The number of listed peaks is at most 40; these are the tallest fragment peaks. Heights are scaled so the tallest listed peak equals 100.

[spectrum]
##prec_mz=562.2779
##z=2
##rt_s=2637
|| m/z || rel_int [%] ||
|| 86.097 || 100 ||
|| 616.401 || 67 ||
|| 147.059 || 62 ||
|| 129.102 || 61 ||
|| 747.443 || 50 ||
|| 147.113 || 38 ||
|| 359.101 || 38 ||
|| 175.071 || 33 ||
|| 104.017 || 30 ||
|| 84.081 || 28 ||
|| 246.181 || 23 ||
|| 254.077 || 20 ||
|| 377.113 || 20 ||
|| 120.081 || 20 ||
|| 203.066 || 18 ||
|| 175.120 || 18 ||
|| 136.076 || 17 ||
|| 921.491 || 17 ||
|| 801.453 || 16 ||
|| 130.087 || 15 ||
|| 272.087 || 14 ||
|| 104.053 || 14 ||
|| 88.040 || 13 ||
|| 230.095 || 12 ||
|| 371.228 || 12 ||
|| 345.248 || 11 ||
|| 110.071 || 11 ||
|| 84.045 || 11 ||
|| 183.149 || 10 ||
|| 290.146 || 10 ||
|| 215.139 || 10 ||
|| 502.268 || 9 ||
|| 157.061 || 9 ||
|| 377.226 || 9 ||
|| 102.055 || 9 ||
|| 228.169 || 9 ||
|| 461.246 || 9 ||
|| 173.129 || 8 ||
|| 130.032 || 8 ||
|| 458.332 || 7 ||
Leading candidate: DSC(+71.04)MGTLVVK
Probability: 99%
Competing matches: -
Mods: propionamide on C3; Theoretical neutral mass: 1122.5413 Da
Annotated peaks: imm(K-NH3) = 84.081, imm(L/I) = 86.097, a1 = 88.040, imm(M) = 104.053, y1-H2O = 129.102, y1-NH3 = 130.087, y1 = 147.113, a2 = 175.071, b2 = 203.066, int(TL) = 215.139, y2-H2O = 228.169, y2 = 246.181, y3 = 345.248, b3-H2O = 359.101, int(GTLV) = 371.228, b3 = 377.113, y4 = 458.332, y8^2+ = 461.246, y6 = 616.401, y7 = 747.443, y8 = 921.491

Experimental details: Taxon: Bos taurus. Recorded for this sample: strain: German Holstein; material: kidney cortex and medulla; medium: total mixed ration, 15% crude protein. Digested with trypsin. Measured on Q Exactive HF.